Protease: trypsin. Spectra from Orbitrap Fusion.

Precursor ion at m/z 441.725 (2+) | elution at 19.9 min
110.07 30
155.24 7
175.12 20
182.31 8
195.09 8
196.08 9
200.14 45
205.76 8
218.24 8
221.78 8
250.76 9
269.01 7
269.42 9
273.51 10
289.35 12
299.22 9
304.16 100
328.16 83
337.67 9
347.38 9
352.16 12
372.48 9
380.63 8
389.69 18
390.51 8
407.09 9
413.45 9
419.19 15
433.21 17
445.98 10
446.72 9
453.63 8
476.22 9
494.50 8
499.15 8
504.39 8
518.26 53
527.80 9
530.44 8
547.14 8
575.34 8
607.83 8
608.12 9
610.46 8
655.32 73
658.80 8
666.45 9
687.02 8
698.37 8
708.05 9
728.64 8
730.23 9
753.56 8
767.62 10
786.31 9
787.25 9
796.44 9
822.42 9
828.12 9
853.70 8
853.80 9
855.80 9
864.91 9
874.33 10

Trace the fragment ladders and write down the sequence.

Precursor neutral mass is 881.435 Da (m/z 441.725, charge state 2+).

The y series is read from the C-terminus and starts from water plus a proton (19.018):
y1 175.12: +156.10 = R
y2 304.16: +129.04 = E
y3 419.19: +115.03 = D
y4 518.26: +99.07 = V
y5 655.32: +137.06 = H
From the final y ion to the whole peptide (MH+): 227.12 = tentatively A + R, or L/I + N, or Q + V, order unknown

These steps get as far as [227.12 Da]HVDER, leaving the gaps open.

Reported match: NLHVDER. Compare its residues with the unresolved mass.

227.12 = NL (calculated 227.127)
Its calculated mass is 881.436 Da, and the precursor gives 881.435.

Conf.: 0.99
Peak annotations: 110.07 H immonium, 175.12 y1, 200.14 a2, 304.16 y2, 328.16 y5^2, 352.16 int. HVD, 419.19 y3, 433.21 p-NH3^2, 518.26 y4, 655.32 y5